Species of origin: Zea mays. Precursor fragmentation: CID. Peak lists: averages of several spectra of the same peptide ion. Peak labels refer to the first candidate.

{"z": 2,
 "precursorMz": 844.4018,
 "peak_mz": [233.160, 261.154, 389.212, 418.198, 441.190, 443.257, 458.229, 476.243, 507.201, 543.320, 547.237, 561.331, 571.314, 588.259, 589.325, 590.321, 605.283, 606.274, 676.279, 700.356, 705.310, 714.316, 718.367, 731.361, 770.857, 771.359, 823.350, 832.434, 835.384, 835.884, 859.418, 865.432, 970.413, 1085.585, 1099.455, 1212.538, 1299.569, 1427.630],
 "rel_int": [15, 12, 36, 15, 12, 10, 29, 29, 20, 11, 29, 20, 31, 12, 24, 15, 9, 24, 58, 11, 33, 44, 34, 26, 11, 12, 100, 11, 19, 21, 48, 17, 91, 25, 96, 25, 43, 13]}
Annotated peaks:
418.198: y_3 +NER
547.237: y_4 +E
676.279: y_5 +E
823.350: y_6 +F
970.413: y_7 +F
1099.455: y_8 +E
1212.538: y_9 +L
1299.569: y_10 +S
1427.630: y_11 +Q
714.316: y_11++
770.857: y_12++ +L
261.154: b_2 +FL
389.212: b_3 +Q
476.243: b_4 +S
589.325: b_5 +L
718.367: b_6 +E
865.432: b_7 +F
705.310: y_11-H2O++
458.229: b_4-H2O
571.314: b_5-H2O
700.356: b_6-H2O
233.160: a_2
561.331: a_5
835.384: precursor-H2O++
835.884: precursor-NH3++
590.321: b_5 iso1
771.359: y_12++ iso1
Match: FLQSLEFFEENER (near certain)
Modified residues: none; Intensity explained: 81%; Bond coverage: 10 of 12; Stretches of unproven order: N11-R13